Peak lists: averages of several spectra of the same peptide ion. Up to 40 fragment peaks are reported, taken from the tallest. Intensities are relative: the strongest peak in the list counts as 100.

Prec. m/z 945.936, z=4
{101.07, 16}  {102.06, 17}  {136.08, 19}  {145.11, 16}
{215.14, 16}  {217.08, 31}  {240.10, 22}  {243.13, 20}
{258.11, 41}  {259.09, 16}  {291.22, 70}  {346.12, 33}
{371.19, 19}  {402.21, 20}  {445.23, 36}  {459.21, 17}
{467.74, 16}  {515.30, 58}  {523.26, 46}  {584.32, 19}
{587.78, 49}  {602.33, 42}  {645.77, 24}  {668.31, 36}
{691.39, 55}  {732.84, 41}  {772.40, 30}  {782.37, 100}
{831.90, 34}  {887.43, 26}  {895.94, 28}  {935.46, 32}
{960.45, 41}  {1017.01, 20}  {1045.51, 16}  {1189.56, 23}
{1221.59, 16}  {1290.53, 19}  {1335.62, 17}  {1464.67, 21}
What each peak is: {"101.07": "Q immonium", "102.06": "E immonium", "136.08": "Y immonium", "145.11": "intact tag", "215.14": "EL-CO internal", "217.08": "SE internal", "240.10": "QE-H2O internal", "243.13": "EL internal", "258.11": "QE internal", "259.09": "EE internal", "291.22": "y1", "346.12": "SEE internal", "371.19": "QEL internal", "402.21": "b2", "459.21": "ELSE internal", "515.30": "b3", "584.32": "b4-H2O", "602.33": "b4", "668.31": "y10 2+", "691.39": "y4", "732.84": "y11 2+", "772.40": "b6-H3PO4", "782.37": "y12 2+", "831.90": "y13 2+", "887.43": "y14-NH3 2+", "895.94": "y14 2+", "935.46": "b7-H3PO4", "960.45": "y15 2+", "1017.01": "y16 2+", "1189.56": "y19 2+", "1221.59": "y9", "1290.53": "b9", "1335.62": "y10", "1464.67": "y11"}
Ranked matches:
- (itraq4)-QELSTS(ph)YQELSEELEQVVENSEQADERDK(itraq4) (55%)
- (itraq4)-QELST(ph)SYQELSEELEQVVENSEQADERDK(itraq4) (30%)
- (itraq4)-QELS(ph)TSYQELSEELEQVVENSEQADERDK(itraq4) (5%)
- (itraq4)-QELSTSY(ph)QELSEELEQVVENSEQADERDK(itraq4) (5%)
Protein's organism: Mus musculus

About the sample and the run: Organism: Mus musculus. Note that fragmentation was by HCD.